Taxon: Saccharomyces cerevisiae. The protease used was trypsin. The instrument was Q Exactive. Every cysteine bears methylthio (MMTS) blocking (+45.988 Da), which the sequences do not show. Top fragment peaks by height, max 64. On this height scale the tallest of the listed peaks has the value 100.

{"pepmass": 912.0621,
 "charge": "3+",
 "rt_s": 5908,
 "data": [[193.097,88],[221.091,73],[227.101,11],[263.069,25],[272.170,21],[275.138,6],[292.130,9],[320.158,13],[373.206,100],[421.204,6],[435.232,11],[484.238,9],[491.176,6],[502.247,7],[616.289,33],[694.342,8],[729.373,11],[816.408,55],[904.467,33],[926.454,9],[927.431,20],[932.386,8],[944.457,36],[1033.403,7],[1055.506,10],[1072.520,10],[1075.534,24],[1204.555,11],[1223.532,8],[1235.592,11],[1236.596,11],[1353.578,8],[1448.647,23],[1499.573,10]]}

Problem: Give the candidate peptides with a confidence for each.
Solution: GYVTDMQHYQEM(ox)YQQSINEPEK, fairly high, 85%; or GYVTDM(ox)QHYQEMYQQSINEPEK, very low, 10%
Too few site-determining ions to place the modification firmly.

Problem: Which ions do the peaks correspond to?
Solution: a2 (193.097); b2 (221.091); internal EP (227.101); internal YQ (292.130); b3 (320.158); y3 (373.206); b4 (421.204); y4-H2O (484.238); y4 (502.247); y5 (616.289); y6 (729.373); y7 (816.408); y8-H2O (926.454); y8-NH3 (927.431); b8 (932.386); y8 (944.457); y9 (1072.520); y10 (1235.592); y10 isotope (1236.596); b12 (1499.573)

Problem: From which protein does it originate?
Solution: Acetyl-coenzyme A synthetase 2 (ACS2, P52910), residues 32 to 53.

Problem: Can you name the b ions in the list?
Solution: b2, b3, b4, b8 and b12.